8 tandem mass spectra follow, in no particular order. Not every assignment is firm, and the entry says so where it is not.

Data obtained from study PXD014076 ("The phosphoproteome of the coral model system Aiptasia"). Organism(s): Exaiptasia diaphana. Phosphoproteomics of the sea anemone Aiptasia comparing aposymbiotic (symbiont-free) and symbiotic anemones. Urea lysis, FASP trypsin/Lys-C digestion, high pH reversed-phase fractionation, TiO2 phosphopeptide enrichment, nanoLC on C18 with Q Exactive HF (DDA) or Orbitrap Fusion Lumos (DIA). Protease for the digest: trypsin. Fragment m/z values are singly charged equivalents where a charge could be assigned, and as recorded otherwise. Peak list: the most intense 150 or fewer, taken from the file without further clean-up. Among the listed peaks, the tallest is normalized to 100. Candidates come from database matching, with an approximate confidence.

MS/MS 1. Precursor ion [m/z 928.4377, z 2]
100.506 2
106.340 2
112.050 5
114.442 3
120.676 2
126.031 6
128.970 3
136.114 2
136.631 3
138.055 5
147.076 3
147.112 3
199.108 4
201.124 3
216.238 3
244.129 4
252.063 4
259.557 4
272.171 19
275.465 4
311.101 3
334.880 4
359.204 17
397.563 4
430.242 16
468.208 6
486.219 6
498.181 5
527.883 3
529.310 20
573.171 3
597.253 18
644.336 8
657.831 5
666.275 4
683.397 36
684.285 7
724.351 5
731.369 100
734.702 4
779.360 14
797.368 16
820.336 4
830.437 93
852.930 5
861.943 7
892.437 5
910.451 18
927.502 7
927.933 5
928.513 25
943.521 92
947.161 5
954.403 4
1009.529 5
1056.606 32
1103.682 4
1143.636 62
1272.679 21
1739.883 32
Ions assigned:
ion	m/z
internal SL	201.124
y2	272.171
y3	359.204
y4	430.242
b5-H3PO4	486.219
y5	529.310
y6	644.336
y7	731.369
y8	830.437
y9	943.521
y10	1056.606
y11	1143.636
y12	1272.679
Best hit: VSTS[+79.9663]EESLLVSDVASPR (about even, 55%); or VS[+79.9663]TSEESLLVSDVASPR (less likely, 25%); or VST[+79.9663]SEESLLVSDVASPR (less likely, 15%)
Same sequence; the site is what is uncertain.
Source protein: Unconventional myosin-IXb-like (A0A913WQG1); Species: Exaiptasia diaphana; Measured neutral mass: 1854.861 Da

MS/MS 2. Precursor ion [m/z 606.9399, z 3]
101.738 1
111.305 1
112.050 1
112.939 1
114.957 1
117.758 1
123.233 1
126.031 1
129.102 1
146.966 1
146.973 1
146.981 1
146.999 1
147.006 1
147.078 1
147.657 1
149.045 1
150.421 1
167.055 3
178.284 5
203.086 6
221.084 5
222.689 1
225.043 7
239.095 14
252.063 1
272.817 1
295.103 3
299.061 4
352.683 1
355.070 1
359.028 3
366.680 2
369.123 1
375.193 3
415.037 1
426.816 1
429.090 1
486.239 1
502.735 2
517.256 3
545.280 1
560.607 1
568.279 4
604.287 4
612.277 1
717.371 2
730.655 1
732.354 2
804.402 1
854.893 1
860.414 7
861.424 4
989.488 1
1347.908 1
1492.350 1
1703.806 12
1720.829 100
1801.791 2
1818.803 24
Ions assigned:
ion	m/z
b7-H3PO4++	366.680
y10-H2O++	486.239
b10-H3PO4++	502.735
y5	517.256
y6	604.287
y7	717.371
b7-H3PO4	732.354
y8	804.402
b8-H3PO4	860.414
b8-H3PO4 M+1	861.424
y10	989.488
prec	1818.803
Best hit: GSRQPS[+79.9663]HQGSISGMGPR (about even, 50%); or GS[+79.9663]RQPSHQGSISGMGPR (about even, 40%)
Same sequence; the site is what is uncertain.
Source protein: G-protein coupled receptors family 1 profile domain-containing protein (A0A913X7H3); Species: Exaiptasia diaphana; Measured neutral mass: 1817.798 Da

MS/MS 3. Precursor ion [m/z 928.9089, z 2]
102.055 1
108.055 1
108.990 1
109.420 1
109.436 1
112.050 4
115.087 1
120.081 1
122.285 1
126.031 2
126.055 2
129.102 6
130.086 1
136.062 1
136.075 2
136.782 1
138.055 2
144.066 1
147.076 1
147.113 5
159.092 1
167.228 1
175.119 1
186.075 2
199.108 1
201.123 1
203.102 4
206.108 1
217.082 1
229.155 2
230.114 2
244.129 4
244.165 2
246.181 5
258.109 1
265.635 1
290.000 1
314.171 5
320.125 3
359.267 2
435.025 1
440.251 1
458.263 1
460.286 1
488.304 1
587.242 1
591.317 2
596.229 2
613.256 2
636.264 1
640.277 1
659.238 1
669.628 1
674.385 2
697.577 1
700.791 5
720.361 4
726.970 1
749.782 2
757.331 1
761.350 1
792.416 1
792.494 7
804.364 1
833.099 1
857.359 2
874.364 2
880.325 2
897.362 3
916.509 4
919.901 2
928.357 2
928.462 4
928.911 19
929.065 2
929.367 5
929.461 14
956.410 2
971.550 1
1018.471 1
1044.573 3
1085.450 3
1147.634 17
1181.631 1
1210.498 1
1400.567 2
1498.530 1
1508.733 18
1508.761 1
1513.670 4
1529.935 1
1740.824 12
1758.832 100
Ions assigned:
ion	m/z
imm. E	102.055
y1-H2O	129.102
y1-NH3	130.086
imm. Y	136.075
y1	147.113
imm. W	159.092
y2-NH3	229.155
y2	246.181
b3-H3PO4	320.125
y3	359.267
y4	488.304
y9++	591.317
b10-H3PO4++	636.264
y5	674.385
b11-H3PO4++	700.791
y11++	720.361
b11++	749.782
b12-H3PO4++	757.331
y7	916.509
prec-H2O++	919.901
prec++	928.911
b8-H3PO4	956.410
y8	1044.573
b9-H3PO4	1085.450
y9	1181.631
b11-H3PO4	1400.567
y12-H2O	1508.733
b12-H3PO4	1513.670
Best hit: S[+79.9663]YSEEHQIEWEIVK (more likely than not, 70%); or SYS[+79.9663]EEHQIEWEIVK (less likely, 30%)
Same sequence; the site is what is uncertain.
Source protein: Amino acid permease/ SLC12A domain-containing protein (A0A913WZP5); Species: Exaiptasia diaphana; Measured neutral mass: 1855.803 Da

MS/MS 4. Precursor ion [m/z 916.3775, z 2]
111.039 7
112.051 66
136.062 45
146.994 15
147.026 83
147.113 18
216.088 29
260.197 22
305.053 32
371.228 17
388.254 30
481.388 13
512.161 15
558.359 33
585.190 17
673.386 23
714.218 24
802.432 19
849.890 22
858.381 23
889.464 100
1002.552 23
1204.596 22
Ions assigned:
ion	m/z
y1	147.113
y2	260.197
y3-NH3	371.228
y3	388.254
y5	558.359
y6	673.386
y7	802.432
y8	889.464
y9	1002.552
y11	1204.596
Best hit: [+42.0106]-STS[+79.9663]DDSDLSEDGIQLK (about even, 55%); or [+42.0106]-ST[+79.9663]SDDSDLSEDGIQLK (less likely, 20%); or [+42.0106]-S[+79.9663]TSDDSDLSEDGIQLK (less likely, 15%); or [+42.0106]-STSDDS[+79.9663]DLSEDGIQLK (less likely, 10%)
Same sequence; the site is what is uncertain.
Source protein: Acetyl-CoA carboxylase (A0A913XDL4); Species: Exaiptasia diaphana; Measured neutral mass: 1830.740 Da

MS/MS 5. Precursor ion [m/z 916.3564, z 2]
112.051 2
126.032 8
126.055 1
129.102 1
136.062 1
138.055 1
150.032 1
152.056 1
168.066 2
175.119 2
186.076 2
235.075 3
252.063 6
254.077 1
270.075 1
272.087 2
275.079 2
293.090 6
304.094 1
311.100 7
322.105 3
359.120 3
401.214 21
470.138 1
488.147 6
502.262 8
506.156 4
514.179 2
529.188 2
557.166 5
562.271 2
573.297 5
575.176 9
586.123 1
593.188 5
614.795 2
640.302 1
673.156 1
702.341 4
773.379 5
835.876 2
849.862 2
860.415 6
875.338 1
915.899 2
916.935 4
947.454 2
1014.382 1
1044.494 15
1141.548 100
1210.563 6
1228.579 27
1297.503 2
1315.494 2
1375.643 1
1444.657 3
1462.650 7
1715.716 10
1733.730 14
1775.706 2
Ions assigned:
ion	m/z
y1	175.119
internal SM[+15.9949]	235.075
b3-H3PO4	272.087
internal SM[+15.9949]S-H2O	304.094
internal SM[+15.9949]S	322.105
b4-H3PO4	359.120
y3	401.214
y4	502.262
b5-H3PO4	506.156
y11-H2O++	562.271
y5	573.297
b5-H2O	586.123
b6-H3PO4	593.188
y12++	614.795
b6-H2O	673.156
y6	702.341
y7	773.379
y8	860.415
y10	1044.494
y11	1141.548
y12-H2O	1210.563
y12	1228.579
y14	1462.650
Best hit: SS[+79.9663]DSM[+15.9949]SPPSSAEATPER (about even, 50%); or S[+79.9663]SDSM[+15.9949]SPPSSAEATPER (about even, 45%); or SSDS[+79.9663]M[+15.9949]SPPSSAEATPER (less likely, 5%)
Same sequence; the site is what is uncertain.
Measured neutral mass: 1830.698 Da

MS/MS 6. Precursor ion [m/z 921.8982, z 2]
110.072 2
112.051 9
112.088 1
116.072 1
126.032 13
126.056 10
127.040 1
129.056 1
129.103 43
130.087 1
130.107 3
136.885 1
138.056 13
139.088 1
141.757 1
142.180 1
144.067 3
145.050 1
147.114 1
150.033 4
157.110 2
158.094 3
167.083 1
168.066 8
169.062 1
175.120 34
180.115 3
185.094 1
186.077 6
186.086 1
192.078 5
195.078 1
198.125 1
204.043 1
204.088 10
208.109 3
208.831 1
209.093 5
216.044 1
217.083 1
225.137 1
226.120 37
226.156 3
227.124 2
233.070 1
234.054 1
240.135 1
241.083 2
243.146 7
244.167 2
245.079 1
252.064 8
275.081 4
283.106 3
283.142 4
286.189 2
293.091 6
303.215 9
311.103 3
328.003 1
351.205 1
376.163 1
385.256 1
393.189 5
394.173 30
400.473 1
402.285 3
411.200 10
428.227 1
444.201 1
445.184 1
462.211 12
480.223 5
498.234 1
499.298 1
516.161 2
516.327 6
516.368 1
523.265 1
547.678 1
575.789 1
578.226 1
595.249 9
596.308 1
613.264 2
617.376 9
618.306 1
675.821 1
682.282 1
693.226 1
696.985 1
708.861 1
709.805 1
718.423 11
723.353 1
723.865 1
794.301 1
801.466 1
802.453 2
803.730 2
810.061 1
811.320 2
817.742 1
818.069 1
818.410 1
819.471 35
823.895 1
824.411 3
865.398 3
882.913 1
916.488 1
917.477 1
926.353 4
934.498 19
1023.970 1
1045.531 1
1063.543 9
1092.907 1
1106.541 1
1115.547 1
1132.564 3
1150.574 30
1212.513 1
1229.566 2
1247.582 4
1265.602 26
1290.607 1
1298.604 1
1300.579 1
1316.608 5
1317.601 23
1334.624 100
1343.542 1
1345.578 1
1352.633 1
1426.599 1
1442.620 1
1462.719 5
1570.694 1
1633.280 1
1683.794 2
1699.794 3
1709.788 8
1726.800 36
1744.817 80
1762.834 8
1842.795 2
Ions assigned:
ion	m/z
imm. R-NH3	112.088
y1-H2O	157.110
y1-NH3	158.094
b2	169.062
y1	175.120
internal SE	217.083
internal NK	243.146
internal ED	245.079
b3	283.106
y2-NH3	286.189
y2	303.215
y3-NH3	385.256
b4-H2O	393.189
b4-NH3	394.173
y3	402.285
b4	411.200
b5-H3PO4	480.223
y4-NH3	499.298
y4	516.327
y9-H2O++	523.265
y10++	575.789
b6-H3PO4	595.249
y5	617.376
b7-H3PO4	682.282
b6	693.226
y6	718.423
y7-H2O	801.466
y7-NH3	802.453
b8-H3PO4	811.320
y7	819.471
y8-H2O	916.488
y8-NH3	917.477
b9-H3PO4	926.353
y8	934.498
y9-H2O	1045.531
y9	1063.543
y10-H2O	1132.564
y10	1150.574
y11-H2O	1247.582
y11	1265.602
y12-H3PO4	1334.624
b13-H3PO4	1343.542
b14-H3PO4	1442.620
y13-H3PO4	1462.719
b15-H3PO4	1570.694
prec	1842.795
Best hit: [-17.0265]-QGNKS[+79.9663]DSEDTTTNVKR (highly likely, 95%); or [-17.0265]-QGNKSDS[+79.9663]EDTTTNVKR (less likely, 5%)
Same sequence; the site is what is uncertain.
Bonds covered: 14 of 15; Source protein: PDZ domain-containing protein (A0A913YDQ7); Species: Exaiptasia diaphana; Measured neutral mass: 1841.782 Da

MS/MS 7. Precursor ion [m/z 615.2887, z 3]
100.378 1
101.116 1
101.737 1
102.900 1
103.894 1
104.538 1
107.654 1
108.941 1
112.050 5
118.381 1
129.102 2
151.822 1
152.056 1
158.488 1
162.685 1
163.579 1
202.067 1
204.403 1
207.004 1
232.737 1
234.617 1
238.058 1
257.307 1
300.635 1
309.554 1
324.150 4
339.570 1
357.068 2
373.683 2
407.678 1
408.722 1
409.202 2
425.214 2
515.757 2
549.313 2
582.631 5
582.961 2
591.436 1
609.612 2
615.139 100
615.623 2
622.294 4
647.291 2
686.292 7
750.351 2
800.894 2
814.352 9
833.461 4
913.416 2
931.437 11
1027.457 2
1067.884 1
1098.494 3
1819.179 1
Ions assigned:
ion	m/z
b5++	324.150
b6++	373.683
y6++	407.678
b7++	409.202
y3	425.214
b9++	515.757
b5-H3PO4	549.313
prec-H3PO4+++	582.631
prec-H3PO4+++ M+1	582.961
prec-NH3+++	609.612
y5-CH4SO	622.294
b5	647.291
y5	686.292
y6-CH4SO	750.351
y6	814.352
b8-H3PO4	833.461
y7	913.416
b8	931.437
y8	1027.457
y9	1098.494
Best hit: KIST[+79.9663]HVANVQNM[+15.9949]SYR (about even, 55%); or KIS[+79.9663]THVANVQNM[+15.9949]SYR (about even, 45%)
Same sequence; the site is what is uncertain.
Measured neutral mass: 1842.844 Da

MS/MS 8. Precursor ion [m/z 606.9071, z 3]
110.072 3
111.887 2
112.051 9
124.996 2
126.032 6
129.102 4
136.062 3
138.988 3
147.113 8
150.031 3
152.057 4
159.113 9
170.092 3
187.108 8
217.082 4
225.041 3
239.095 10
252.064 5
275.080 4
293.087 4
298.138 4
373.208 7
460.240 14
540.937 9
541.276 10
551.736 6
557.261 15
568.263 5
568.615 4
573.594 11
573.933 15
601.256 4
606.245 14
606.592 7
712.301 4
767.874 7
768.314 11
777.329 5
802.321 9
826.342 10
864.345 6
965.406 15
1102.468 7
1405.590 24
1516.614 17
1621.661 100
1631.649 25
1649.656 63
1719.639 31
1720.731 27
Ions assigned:
ion	m/z
imm. H	110.072
y1-H2O	129.102
y1	147.113
y3++	187.108
b3-H3PO4	298.138
y3	373.208
y4	460.240
y10++	551.736
y5-H2O	557.261
y13++	712.301
y14-NH3++	768.314
y7	777.329
y9	965.406
y10	1102.468
y13-H2O	1405.590
y15-H3PO4	1621.661
y15	1719.639
Best hit: VS[+79.9663]EASYHTSDSDSPEK (more likely than not, 65%); or VSEAS[+79.9663]YHTSDSDSPEK (less likely, 25%)
Same sequence; the site is what is uncertain.
Source protein: START domain-containing protein (A0A913YAM3); Species: Exaiptasia diaphana; Measured neutral mass: 1817.699 Da